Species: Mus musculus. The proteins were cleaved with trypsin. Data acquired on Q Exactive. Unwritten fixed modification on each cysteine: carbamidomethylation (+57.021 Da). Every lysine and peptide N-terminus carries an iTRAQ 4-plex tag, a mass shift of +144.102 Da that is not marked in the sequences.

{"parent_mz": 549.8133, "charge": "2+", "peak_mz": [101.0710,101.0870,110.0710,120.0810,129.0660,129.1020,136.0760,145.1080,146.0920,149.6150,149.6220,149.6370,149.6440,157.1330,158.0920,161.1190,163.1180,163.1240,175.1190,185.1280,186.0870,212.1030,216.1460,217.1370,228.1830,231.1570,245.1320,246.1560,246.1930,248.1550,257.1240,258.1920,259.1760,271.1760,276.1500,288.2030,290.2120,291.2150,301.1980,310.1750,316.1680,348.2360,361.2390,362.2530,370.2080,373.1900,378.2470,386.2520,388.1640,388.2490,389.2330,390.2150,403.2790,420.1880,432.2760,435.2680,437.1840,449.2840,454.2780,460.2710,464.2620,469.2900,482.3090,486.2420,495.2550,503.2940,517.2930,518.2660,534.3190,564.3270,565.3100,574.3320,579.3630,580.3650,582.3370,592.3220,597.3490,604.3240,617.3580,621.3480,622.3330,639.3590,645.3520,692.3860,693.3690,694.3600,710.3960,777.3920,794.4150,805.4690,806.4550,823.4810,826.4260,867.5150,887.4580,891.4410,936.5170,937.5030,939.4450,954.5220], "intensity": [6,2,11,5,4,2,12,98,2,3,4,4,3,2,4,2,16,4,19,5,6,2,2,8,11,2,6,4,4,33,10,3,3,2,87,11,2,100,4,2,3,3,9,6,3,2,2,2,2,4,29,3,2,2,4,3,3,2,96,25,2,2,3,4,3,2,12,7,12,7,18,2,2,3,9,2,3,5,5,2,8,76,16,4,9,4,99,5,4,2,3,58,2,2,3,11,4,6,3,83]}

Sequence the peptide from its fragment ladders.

Neutral mass 1097.612 Da (precursor m/z 549.8133, 2+).

y ions: C-terminus first, starting mass water plus a proton (19.018):
y1 291.2150: +272.1972 = K(+144.10)
y2 454.2780: +163.0630 = Y
y3 582.3370: +128.0590 = Q
y4 639.3590: +57.0220 = G
y5 710.3960: +71.0370 = A
y6 823.4810: +113.0850 = L/I
Gap from the last y ion to MH+: 275.14 = M with the terminal +144.10

From the N-terminus, the b series, with one proton (1.007) as its origin:
b1 276.1500: +275.1427 = M with the terminal +144.10
b2 389.2330: +113.0830 = L/I
b3 460.2710: +71.0380 = A
b4 517.2930: +57.0220 = G
b5 645.3520: +128.0590 = Q
Gap between the last b ion and the whole peptide (MH+, less water): 435.26 = a mass that would fit K(+144.10) + Y

The peptide assignment is MIAGQYK, for which the calculated mass is 1097.615 Da. The ladders do not distinguish L from I.

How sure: confident
Assigned peaks:
imm Q 101.0710
internal AG 129.0660
imm Y 136.0760
cleaved tag 145.1080
internal IA-CO 157.1330
internal GQ-CO 158.0920
internal IA 185.1280
internal GQ 186.0870
a1 248.1550
internal AGQ 257.1240
b1 276.1500
y1 291.2150
a2 361.2390
internal IAGQ 370.2080
b2 389.2330
internal AGQY 420.1880
a3 432.2760
y2 454.2780
b3 460.2710
b4 517.2930
y3-H2O 564.3270
y3-NH3 565.3100
y3 582.3370
a5 617.3580
y4-H2O 621.3480
y4-NH3 622.3330
y4 639.3590
b5 645.3520
y5-NH3 693.3690
y5 710.3960
y6-NH3 806.4550
y6 823.4810